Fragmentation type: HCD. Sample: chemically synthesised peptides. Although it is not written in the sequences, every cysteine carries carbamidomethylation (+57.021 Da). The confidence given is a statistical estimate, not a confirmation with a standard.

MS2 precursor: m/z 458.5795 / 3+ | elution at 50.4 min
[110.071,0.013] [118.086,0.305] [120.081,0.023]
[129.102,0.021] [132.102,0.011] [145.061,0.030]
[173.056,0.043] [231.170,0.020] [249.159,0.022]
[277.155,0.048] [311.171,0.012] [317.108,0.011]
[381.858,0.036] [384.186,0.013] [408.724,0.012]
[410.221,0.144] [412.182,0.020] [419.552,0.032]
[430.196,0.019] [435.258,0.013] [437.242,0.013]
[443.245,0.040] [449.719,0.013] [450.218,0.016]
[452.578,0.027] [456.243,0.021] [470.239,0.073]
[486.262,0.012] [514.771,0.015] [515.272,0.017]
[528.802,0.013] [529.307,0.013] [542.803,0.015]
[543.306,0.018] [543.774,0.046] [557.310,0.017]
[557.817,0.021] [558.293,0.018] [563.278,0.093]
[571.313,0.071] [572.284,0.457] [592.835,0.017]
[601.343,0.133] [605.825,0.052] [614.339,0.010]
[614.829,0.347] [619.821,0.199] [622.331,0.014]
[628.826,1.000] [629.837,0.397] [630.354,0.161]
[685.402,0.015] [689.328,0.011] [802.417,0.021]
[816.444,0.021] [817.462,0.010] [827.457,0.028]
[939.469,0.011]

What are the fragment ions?
m/z 110.071: imm H
m/z 118.086: y(1)
m/z 120.081: imm F
m/z 145.061: a(2)
m/z 173.056: b(2)
m/z 231.170: y(2)
m/z 317.108: b(4)
m/z 408.724: y(7)²⁺
m/z 412.182: b(5)-H2O
m/z 430.196: b(5)
m/z 435.258: y(4)
m/z 452.578: precursor-H2O³⁺
m/z 470.239: b(9)²⁺
m/z 543.774: b(10)²⁺
m/z 558.293: b(6)
m/z 563.278: b(11)-H2O²⁺
m/z 572.284: b(11)²⁺
m/z 592.835: y(11)-NH3²⁺
m/z 601.343: y(11)²⁺
m/z 619.821: b(12)-H2O²⁺
m/z 628.826: b(12)²⁺
m/z 685.402: y(6)
m/z 689.328: b(7)
m/z 802.417: b(8)
m/z 816.444: y(7)
m/z 939.469: b(9)

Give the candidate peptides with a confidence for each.
1. DGGSLKMIHFGLV (99%)

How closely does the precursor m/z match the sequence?
Theoretical m/z = 458.5797, thus error = -0.5 ppm.

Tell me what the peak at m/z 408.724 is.
The peak at m/z 408.724 comes from y(7)²⁺, that is, the last 7 residues (MIHFGLV), charge 2+.